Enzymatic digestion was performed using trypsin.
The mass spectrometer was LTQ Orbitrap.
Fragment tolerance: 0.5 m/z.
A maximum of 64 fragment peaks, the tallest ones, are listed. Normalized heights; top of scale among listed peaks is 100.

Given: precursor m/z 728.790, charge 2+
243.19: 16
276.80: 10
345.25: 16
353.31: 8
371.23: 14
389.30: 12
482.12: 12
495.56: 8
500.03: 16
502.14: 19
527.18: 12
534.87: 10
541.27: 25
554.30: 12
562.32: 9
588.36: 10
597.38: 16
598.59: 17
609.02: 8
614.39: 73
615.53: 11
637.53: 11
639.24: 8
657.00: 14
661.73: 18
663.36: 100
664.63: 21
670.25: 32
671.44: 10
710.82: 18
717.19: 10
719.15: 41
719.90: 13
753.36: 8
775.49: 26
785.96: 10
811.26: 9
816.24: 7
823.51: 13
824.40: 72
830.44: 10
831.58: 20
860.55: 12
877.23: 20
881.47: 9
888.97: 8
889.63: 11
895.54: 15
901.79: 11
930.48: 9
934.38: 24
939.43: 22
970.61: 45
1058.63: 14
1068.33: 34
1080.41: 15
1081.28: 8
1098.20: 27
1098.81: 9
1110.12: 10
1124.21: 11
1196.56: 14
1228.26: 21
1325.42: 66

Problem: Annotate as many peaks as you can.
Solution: y2-18 243.19; b4-98 353.31; y3-18 371.23; y3 389.30; b5-98 482.12; b5-18 562.32; b6-98 597.38; p-18(2+) 719.90; b7 824.40; y7 877.23; b8 939.43; b9-98 970.61; b9 1068.33; b10 1196.56; b11 1325.42

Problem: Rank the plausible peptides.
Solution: LGLS[Phospho]EDEDEQEL (99%)

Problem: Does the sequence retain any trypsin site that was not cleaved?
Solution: No.

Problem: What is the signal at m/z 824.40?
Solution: The signal at m/z 824.40 corresponds to b7, namely the first 7 residues (LGLSEDE), charge 1+.